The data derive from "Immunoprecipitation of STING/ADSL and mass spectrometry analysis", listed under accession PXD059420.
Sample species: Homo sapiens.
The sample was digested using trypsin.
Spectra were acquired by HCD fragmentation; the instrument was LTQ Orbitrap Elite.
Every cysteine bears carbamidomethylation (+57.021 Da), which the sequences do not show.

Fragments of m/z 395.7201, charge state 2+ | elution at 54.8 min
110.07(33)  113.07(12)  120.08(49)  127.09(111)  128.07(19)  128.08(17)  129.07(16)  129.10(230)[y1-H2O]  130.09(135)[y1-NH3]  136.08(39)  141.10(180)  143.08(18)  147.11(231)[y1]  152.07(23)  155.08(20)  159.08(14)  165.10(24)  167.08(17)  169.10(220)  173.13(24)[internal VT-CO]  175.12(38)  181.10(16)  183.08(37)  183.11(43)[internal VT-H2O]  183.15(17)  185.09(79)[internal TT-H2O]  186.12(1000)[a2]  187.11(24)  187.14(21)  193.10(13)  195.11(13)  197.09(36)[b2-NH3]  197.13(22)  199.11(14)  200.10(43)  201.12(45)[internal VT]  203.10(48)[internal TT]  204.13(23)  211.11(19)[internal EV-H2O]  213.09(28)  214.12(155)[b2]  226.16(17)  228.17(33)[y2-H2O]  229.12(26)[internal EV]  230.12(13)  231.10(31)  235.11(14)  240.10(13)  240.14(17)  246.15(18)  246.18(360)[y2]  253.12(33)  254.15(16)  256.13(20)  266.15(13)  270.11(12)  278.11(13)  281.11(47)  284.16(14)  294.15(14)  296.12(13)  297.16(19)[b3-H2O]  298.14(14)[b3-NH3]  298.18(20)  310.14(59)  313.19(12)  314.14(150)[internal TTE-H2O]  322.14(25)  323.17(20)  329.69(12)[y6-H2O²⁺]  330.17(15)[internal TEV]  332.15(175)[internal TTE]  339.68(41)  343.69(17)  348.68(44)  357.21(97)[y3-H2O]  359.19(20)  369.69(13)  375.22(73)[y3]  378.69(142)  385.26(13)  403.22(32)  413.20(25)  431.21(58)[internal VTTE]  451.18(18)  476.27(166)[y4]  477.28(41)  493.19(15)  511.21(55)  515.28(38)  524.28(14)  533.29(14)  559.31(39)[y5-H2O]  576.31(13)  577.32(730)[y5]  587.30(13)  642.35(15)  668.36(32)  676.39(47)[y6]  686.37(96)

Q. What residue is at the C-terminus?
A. K, that is, lysine.

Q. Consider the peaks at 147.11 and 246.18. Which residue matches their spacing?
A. Gap 99.07: valine (V), residue mass 99.07.

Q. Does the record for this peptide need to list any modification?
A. Modifications to report: none.

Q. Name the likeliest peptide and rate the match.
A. NVTTEVK (0.99)

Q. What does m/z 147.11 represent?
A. That's y1 at m/z 147.11, in other words the last residue (K), charge 1+.

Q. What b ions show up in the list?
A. b2.

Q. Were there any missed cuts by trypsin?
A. Missed sites: 0.

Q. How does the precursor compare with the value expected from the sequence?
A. Expected m/z 395.7189; deviation +3.1 ppm.